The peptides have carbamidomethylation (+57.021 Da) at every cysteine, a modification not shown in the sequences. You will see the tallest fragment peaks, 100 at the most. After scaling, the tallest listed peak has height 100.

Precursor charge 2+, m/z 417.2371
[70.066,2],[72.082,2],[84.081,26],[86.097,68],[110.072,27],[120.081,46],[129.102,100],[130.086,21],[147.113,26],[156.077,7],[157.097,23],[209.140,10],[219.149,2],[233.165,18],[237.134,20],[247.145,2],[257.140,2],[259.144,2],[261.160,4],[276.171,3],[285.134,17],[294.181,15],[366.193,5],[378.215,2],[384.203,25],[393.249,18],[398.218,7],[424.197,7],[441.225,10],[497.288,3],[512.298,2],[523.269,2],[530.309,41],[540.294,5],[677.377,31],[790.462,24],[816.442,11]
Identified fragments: {"147.113": "y1 +K", "294.181": "y2 +F", "393.249": "y3 +V", "237.134": "b2 +HV", "441.225": "b4 +GF", "540.294": "b5 +V", "129.102": "y1-H2O", "130.086": "y1-NH3", "276.171": "y2-H2O", "209.140": "a2", "512.298": "a5", "72.082": "imm(V)", "84.081": "imm(K-NH3)", "110.072": "imm(H)", "120.081": "imm(F)"}
Putative peptide: HVGFVFK (highly likely)
Mods: none | Mass error: +0.1 ppm | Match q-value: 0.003 | Taxon: Nematostella vectensis | Termini: one end was not made by the enzyme | Residues the ladder does not order: H1-V2, G3-F4

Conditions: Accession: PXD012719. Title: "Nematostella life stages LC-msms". Sampled organism(s): Nematostella vectensis. enzyme=trypsin. MS instrument: Q Exactive. Where isotope peaks gave a fragment's charge, it was converted to its singly charged m/z.